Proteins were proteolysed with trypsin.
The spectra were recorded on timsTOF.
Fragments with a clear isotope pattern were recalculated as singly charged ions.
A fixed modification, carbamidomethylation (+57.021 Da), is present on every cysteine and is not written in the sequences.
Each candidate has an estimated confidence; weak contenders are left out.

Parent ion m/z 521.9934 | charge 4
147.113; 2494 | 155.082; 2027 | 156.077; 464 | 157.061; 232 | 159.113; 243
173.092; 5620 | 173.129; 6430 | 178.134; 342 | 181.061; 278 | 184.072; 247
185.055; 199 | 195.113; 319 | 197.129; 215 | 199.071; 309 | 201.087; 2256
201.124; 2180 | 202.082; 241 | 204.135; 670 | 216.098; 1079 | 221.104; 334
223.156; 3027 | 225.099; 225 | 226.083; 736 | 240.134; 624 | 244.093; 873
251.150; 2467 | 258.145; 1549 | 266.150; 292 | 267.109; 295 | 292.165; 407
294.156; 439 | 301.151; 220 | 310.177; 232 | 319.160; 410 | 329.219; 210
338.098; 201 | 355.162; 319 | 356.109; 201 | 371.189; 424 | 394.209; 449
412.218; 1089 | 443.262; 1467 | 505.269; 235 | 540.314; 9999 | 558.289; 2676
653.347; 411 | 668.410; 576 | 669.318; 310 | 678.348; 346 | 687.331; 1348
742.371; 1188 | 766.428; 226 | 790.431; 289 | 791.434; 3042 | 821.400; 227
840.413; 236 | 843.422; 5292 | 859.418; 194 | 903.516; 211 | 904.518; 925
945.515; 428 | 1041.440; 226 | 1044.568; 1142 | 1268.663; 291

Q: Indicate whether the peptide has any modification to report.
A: Nope.

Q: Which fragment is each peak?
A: 540.314 [y5+], 173.092 [a2+], 147.113 [y1+], 201.087 [b2+], 258.145 [y2-NH3+], 443.262 [y4+], 668.410 [y6+], 394.209 [int(PPAQ)], 945.515 [y8+], 266.150 [int(PPA)], 821.400 [y14++], 301.151 [int(SVN)]

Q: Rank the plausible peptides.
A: AENEEDEHSVNYKPPAQK
Probability correct: 0.99

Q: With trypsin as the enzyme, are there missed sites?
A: None.

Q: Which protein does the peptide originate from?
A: Rho GDP-dissociation inhibitor 1 (Arhgdia, Q99PT1), residues 16 to 33.

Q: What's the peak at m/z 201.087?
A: The peak at m/z 201.087 belongs to b2+, i.e. the first 2 residues (AE), charge 1+.

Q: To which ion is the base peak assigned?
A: The signal at m/z 540.314 corresponds to y5+, namely the last 5 residues (PPAQK), charge 1+.